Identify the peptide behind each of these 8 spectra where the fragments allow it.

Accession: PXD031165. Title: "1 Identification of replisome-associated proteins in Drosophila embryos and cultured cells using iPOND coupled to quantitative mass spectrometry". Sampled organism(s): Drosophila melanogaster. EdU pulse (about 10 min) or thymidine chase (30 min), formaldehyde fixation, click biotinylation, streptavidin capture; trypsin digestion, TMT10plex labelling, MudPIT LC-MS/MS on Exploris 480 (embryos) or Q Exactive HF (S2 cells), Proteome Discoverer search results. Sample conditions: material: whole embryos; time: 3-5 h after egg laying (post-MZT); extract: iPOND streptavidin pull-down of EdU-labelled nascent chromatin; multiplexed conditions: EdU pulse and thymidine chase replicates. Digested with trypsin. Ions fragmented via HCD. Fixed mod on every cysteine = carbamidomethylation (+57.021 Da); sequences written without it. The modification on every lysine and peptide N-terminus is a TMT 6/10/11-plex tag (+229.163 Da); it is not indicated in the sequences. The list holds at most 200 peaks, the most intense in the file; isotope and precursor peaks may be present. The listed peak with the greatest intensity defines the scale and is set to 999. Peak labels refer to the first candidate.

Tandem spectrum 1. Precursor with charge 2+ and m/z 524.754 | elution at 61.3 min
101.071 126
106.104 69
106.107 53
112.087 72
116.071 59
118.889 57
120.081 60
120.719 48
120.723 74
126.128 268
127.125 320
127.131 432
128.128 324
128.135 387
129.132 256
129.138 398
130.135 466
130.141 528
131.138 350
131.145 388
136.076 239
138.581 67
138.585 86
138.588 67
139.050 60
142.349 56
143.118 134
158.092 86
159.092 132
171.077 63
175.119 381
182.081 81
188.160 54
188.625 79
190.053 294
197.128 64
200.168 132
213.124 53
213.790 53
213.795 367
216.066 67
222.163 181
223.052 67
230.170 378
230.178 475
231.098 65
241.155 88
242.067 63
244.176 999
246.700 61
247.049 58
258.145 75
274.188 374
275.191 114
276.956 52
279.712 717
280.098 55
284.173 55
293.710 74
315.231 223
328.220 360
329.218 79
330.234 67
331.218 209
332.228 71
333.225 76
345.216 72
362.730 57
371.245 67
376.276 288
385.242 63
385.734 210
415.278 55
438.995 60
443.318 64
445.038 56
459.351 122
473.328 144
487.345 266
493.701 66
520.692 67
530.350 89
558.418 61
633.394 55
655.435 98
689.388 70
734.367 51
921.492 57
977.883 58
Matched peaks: none made
ID: no peptide assigned

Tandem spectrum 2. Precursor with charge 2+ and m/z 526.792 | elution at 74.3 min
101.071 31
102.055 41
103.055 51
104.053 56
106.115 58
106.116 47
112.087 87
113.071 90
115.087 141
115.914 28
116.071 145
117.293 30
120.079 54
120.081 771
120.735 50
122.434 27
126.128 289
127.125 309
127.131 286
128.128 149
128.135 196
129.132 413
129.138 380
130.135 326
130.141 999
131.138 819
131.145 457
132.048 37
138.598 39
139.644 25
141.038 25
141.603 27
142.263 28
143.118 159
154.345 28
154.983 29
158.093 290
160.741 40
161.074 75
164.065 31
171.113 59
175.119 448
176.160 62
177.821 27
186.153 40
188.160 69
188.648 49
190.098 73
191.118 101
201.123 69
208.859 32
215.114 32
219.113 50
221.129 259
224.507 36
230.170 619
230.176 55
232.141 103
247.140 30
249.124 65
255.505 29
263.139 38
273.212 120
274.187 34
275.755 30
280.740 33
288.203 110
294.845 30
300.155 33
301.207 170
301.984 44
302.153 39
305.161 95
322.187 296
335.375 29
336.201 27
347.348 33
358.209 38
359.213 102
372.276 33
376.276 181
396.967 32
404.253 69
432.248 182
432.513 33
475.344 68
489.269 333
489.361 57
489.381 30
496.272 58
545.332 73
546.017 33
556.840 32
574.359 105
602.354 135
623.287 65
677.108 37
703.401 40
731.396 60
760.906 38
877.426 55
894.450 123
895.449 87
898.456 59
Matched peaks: none made
ID: no confident match

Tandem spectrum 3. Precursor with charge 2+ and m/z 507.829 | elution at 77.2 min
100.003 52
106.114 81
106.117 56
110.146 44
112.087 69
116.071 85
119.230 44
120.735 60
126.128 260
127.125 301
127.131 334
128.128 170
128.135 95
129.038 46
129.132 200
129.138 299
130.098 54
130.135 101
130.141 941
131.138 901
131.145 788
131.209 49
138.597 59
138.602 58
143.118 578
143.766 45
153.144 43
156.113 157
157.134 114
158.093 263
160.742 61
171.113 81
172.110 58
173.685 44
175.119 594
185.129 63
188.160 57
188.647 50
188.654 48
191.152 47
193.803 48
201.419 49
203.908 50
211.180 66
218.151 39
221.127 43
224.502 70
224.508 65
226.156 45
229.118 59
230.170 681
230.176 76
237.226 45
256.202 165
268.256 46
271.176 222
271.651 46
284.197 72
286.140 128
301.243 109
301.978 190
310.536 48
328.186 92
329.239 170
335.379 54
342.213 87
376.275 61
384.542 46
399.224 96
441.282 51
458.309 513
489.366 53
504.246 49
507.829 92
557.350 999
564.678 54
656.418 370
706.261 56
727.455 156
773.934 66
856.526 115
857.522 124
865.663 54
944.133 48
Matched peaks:
175.119: y1+ +R
458.309: y4+ +VAL
329.239: b1+ +V
557.350: b3+ +LD
656.418: b4+ +V
727.455: b5+ +A
158.093: y1-NH3+
271.176: y2-NH3+
342.213: y3-NH3+
441.282: y4-NH3+
301.243: a1+
507.829: precursor++
143.118: internal VA-CO
157.134: internal AL-CO
171.113: internal VA
185.129: internal AL
229.118: internal LD
284.197: internal VAL
286.140: internal DVA
328.186: internal LDV
399.224: internal LDVA
112.087: R-NH3 immonium
230.170: whole tag
126.128: reporter ion
127.125: reporter ion
127.131: reporter ion
128.128: reporter ion
128.135: reporter ion
129.132: reporter ion
129.138: reporter ion
130.135: reporter ion
130.141: reporter ion
131.138: reporter ion
131.145: reporter ion
ID: VLDVALR
Reliability: 0.55
Runners-up: -

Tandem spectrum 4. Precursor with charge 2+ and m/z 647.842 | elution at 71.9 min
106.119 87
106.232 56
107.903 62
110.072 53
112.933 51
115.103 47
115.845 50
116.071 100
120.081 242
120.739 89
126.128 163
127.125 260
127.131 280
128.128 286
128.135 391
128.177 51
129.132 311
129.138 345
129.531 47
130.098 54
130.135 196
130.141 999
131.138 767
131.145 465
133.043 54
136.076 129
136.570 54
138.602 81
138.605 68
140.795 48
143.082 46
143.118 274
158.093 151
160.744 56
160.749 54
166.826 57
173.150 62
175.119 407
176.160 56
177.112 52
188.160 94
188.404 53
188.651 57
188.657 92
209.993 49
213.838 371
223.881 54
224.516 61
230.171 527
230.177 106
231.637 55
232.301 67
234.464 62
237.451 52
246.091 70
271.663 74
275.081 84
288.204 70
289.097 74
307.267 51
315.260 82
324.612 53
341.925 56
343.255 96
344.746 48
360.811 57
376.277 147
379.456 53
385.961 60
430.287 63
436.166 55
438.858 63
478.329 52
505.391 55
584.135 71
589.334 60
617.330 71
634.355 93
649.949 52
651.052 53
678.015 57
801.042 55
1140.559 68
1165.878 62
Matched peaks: none made
ID: not identified

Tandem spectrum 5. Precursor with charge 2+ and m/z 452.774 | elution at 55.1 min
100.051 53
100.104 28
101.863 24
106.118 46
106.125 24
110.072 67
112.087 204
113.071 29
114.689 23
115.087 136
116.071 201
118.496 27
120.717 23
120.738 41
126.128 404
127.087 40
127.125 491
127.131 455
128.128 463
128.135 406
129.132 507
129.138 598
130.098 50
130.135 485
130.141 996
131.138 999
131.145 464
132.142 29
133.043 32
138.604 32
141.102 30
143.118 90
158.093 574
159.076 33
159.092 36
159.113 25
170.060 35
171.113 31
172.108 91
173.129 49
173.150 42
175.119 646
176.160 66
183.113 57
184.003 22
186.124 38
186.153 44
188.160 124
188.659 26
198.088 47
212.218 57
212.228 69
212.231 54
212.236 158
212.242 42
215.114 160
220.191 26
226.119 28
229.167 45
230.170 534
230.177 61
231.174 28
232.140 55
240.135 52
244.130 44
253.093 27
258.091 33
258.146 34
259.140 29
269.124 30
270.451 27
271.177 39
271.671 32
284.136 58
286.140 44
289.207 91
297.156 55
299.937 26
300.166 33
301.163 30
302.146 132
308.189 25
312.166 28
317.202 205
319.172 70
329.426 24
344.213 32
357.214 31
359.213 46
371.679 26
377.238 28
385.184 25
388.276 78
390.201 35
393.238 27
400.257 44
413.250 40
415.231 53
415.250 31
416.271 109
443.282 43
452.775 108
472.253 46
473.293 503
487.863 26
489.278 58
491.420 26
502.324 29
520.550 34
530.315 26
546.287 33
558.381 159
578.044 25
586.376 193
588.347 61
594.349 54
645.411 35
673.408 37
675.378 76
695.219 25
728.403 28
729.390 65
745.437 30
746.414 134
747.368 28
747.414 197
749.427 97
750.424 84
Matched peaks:
175.119: y1+ +R
232.140: y2+ +G
319.172: y3+ +S
489.278: y5+ +GL
588.347: y6+ +V
317.202: b1+ +S
416.271: b2+ +V
473.293: b3+ +G
586.376: b4+ +L
673.408: b5+ +S
158.093: y1-NH3+
215.114: y2-NH3+
301.163: y3-H2O+
302.146: y3-NH3+
415.231: y4-NH3+
472.253: y5-NH3+
289.207: a1+
388.276: a2+
558.381: a4+
645.411: a5+
452.775: precursor++
240.135: internal GLS-H2O
258.146: internal GLS
357.214: internal VGLS
112.087: R-NH3 immonium
230.170: whole tag
126.128: reporter ion
127.125: reporter ion
127.131: reporter ion
128.128: reporter ion
128.135: reporter ion
129.132: reporter ion
129.138: reporter ion
130.135: reporter ion
130.141: reporter ion
131.138: reporter ion
131.145: reporter ion
132.142: reporter ion iso1
231.174: whole tag iso1
ID: SVGLSGR
Reliability: 0.70
Runners-up: -

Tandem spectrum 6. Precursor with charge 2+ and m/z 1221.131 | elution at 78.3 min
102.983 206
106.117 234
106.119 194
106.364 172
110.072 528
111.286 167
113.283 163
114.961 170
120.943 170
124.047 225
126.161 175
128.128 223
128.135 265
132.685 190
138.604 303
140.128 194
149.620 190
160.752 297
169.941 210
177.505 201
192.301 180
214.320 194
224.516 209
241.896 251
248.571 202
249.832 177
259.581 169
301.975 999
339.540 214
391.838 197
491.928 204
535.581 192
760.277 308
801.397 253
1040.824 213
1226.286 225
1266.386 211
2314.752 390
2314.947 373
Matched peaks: none made
ID: none found

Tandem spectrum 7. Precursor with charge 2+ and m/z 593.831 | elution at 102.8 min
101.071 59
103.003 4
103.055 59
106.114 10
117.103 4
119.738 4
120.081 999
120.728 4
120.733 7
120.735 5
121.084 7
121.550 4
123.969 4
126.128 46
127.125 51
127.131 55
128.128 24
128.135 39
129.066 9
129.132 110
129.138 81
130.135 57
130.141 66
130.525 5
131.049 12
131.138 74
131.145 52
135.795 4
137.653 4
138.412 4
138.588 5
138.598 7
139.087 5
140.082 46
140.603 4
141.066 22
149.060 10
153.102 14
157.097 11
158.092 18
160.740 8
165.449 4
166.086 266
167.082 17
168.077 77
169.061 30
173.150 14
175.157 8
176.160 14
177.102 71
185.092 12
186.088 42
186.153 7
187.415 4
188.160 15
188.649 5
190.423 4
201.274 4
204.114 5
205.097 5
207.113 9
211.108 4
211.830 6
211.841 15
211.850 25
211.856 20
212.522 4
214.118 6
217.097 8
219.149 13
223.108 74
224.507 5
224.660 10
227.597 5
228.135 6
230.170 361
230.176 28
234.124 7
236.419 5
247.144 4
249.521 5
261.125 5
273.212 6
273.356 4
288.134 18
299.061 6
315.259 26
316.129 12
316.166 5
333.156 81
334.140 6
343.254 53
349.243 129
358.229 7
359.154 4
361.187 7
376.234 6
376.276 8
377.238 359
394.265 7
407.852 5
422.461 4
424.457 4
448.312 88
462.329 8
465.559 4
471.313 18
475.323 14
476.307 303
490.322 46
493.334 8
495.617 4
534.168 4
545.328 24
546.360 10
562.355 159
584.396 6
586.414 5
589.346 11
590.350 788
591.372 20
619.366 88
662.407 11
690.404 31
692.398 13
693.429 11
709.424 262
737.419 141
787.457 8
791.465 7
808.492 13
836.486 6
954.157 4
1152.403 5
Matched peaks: none made
ID: no reliable match

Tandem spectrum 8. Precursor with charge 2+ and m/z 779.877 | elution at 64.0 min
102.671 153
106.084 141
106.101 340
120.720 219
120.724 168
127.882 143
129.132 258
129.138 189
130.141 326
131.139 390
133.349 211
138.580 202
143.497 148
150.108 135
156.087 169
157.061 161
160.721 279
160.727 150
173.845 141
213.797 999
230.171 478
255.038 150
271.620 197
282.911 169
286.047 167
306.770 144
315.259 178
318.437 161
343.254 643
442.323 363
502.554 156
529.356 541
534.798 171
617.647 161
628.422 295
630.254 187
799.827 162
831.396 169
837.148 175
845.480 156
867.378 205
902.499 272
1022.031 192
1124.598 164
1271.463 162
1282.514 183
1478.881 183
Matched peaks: none made
ID: no reliable match